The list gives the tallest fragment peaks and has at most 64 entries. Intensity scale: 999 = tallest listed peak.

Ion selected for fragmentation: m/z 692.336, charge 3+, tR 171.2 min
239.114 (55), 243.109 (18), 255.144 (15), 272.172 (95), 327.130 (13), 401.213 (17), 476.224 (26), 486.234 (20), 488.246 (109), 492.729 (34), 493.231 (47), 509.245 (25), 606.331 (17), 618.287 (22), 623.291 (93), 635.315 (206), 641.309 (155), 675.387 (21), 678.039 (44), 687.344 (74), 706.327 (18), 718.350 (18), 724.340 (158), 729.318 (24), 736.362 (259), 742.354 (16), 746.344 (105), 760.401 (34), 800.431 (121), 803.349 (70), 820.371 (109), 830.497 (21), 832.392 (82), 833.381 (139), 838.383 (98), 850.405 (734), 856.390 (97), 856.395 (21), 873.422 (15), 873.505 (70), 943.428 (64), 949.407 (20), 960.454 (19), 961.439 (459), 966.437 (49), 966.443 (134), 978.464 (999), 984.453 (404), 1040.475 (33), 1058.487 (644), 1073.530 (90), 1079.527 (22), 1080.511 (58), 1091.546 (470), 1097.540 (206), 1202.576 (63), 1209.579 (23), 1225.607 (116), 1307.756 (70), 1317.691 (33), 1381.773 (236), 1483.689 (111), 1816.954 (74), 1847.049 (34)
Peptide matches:
#1 HTPGTFTNQLQNTFSEPR (confidence 99%)
Chemical formula: C90H135N27O30
Calculated monoisotopic mass: 2073.9868 Da
Matched intensity: 70%
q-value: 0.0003
Measured neutral mass: 2073.986 Da
Order taken from the database: H1-T2, P3-F6, P17-R18
Explained peaks:
  272.172 y2
  401.213 y3
  488.246 y4
  635.315 y5
  736.362 y6
  850.405 y7
  978.464 y8
  1091.546 y9
  239.114 b2
  641.309 b6
  742.354 b7
  856.395 b8
  984.453 b9
  492.729 b9^2
  1097.540 b10
  1225.607 b11
  255.144 y2-17
  618.287 y5-17
  718.350 y6-18
  832.392 y7-18
  833.381 y7-17
  960.454 y8-18
  961.439 y8-17
  1073.530 y9-18
  1202.576 y10-17
  476.224 b5-18
  623.291 b6-18
  724.340 b7-18
  838.383 b8-18
  966.443 b9-18
  1079.527 b10-18
  1080.511 b10-17
  243.109 internal NQ

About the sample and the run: Sample from Physcomitrium patens. Proteins were proteolysed with trypsin. Spectrometer: LTQ Orbitrap Velos.